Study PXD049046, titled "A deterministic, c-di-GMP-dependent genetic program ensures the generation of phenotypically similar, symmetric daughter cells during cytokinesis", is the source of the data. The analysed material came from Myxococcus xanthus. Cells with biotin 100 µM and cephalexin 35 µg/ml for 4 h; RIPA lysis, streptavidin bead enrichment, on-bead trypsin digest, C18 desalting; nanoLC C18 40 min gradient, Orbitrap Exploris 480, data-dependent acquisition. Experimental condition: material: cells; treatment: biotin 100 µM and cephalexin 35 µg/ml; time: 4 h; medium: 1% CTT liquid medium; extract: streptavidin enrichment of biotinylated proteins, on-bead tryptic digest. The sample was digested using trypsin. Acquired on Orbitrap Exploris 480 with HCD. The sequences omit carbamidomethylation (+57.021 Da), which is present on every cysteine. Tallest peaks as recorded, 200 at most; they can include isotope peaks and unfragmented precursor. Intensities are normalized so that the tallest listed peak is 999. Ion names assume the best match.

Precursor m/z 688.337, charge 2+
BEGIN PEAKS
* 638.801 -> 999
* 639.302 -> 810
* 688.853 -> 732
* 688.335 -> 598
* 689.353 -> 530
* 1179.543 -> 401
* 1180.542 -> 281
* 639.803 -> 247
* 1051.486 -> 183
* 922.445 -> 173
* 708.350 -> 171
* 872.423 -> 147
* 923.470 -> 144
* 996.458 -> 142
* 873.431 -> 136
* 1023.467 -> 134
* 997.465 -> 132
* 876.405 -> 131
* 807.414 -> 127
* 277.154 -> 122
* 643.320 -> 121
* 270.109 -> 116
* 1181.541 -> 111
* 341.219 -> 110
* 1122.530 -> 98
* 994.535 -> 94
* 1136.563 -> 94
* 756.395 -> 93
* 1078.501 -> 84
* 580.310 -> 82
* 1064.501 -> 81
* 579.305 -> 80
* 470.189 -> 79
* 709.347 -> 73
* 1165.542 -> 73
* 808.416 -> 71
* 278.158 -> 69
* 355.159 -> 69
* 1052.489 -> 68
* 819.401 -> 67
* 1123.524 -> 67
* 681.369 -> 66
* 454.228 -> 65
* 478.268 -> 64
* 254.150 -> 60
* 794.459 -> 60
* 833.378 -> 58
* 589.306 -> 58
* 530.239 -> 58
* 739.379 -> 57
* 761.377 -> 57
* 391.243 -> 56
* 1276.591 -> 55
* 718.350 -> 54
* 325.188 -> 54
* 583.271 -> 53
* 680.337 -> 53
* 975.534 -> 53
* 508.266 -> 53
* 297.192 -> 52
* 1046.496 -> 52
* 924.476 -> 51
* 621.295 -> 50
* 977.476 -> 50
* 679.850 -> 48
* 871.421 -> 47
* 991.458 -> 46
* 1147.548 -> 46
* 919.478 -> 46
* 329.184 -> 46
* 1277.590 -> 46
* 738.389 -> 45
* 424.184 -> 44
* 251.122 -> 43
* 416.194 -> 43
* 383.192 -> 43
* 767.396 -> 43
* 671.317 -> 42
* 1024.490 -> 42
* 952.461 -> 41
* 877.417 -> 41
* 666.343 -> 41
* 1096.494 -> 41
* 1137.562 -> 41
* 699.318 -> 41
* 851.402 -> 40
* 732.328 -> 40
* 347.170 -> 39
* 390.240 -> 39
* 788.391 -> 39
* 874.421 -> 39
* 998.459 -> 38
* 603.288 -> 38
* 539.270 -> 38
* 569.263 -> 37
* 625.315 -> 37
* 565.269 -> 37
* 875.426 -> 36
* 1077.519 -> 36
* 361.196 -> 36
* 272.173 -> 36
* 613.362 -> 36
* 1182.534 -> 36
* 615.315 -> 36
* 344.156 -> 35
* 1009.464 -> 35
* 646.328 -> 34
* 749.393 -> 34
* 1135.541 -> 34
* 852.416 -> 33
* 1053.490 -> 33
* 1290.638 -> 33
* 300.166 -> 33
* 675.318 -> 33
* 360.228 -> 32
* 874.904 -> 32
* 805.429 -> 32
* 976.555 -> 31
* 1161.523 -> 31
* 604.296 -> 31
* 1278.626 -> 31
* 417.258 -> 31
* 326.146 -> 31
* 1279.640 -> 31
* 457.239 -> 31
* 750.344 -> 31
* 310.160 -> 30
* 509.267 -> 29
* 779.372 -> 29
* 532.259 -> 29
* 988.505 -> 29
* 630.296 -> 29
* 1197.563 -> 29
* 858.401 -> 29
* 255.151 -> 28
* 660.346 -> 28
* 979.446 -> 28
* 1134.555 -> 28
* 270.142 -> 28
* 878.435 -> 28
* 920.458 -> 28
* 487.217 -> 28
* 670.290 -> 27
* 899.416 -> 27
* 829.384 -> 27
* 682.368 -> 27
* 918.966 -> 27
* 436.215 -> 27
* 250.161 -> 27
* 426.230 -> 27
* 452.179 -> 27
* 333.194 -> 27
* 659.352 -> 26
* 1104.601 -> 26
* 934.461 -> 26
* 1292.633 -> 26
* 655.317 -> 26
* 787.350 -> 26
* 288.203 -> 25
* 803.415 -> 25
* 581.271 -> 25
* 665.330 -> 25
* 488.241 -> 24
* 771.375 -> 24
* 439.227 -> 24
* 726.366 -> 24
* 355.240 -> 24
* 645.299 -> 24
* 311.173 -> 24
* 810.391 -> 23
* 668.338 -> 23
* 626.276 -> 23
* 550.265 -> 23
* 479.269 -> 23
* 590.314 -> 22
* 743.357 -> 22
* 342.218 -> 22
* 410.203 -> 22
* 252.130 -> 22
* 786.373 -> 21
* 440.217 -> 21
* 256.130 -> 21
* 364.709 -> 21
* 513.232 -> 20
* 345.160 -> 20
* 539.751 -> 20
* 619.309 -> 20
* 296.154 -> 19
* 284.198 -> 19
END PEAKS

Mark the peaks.
361.196 y(2), 508.266 y(3), 579.305 y(4), 708.350 y(5), 807.414 y(6), 922.445 y(7), 1051.486 y(8), 1122.530 y(9), 1179.543 y(10), 1276.591 y(11), 638.801 y(11)^2+, 254.150 b(3), 325.188 b(4), 454.228 b(5), 569.263 b(6), 1161.523 y(10)-H2O, 581.271 y(10)-H2O^2+, 630.296 y(11)-NH3^2+, 436.215 b(5)-H2O, 297.192 a(4), 688.335 precursor^2+, 355.159 int(PGAE), 470.189 int(PGAED), 509.267 y(3) iso1, 639.302 y(11)^2+ iso1, 639.803 y(11)^2+ iso2, 709.347 y(5) iso1, 808.416 y(6) iso1, 1052.489 y(8) iso1, 1053.490 y(8) iso2, 1180.542 y(10) iso1, 1181.541 y(10) iso2, 1182.534 y(10) iso3, 1277.590 y(11) iso1

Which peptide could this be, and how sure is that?
VPGAEDVEAFWR [0.99]

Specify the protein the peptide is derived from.
SDR family NAD(P)-dependent oxidoreductase (HNV28_00625, A0A7Y4ICZ9), residues 24 to 35.

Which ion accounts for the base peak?
The peak at m/z 638.801 comes from y(11)^2+, that is, the last 11 residues (PGAEDVEAFWR), charge 2+.